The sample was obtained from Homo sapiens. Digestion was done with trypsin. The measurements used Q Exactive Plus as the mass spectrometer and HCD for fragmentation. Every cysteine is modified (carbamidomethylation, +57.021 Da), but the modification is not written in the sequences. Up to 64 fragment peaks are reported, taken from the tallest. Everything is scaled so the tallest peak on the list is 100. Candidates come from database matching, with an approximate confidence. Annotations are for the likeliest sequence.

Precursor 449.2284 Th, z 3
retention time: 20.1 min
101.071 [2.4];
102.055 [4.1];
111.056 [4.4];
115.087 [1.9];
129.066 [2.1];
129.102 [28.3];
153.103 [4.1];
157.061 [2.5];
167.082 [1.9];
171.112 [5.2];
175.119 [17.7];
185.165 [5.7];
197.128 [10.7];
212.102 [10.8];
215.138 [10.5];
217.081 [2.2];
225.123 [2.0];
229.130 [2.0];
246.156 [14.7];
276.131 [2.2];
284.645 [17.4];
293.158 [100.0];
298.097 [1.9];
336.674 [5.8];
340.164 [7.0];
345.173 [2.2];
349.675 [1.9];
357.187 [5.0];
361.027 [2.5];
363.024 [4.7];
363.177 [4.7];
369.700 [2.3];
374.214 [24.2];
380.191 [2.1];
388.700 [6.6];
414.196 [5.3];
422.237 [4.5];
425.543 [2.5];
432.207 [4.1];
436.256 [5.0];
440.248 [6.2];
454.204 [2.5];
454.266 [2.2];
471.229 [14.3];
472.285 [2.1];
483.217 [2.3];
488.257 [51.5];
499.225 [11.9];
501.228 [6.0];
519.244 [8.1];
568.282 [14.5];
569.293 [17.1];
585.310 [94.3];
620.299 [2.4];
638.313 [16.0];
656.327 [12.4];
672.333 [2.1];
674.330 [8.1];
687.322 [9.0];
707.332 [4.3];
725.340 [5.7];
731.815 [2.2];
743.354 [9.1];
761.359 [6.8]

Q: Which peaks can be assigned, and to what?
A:
  175.119 y1
  246.156 y2
  374.214 y3
  488.257 y4
  585.310 y5
  293.158 y5++
  336.674 y6++
  380.191 y7++
  674.330 b6
  761.359 b7
  229.130 y2-NH3
  357.187 y3-NH3
  471.229 y4-NH3
  568.282 y5-NH3
  284.645 y5-NH3++
  225.123 b2-H2O
  454.266 b4-H2O
  569.293 b5-H2O
  656.327 b6-H2O
  743.354 b7-H2O
  102.055 a1
  215.138 a2
  212.102 internal PN
  217.081 internal TD
  432.207 internal KTDS
  101.071 immonium Q

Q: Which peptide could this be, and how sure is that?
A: ELKTDSSPNQAR - 0.99

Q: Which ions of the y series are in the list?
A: y1, y2, y3, y4, y5, y6 and y7.

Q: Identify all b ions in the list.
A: b6 and b7.

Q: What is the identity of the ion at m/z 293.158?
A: You are looking at y5++ at m/z 293.158, which corresponds to the last 5 residues (PNQAR), charge 2+.

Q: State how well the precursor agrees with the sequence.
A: The mass error is 0.0 ppm, as the calculated m/z is 449.2284.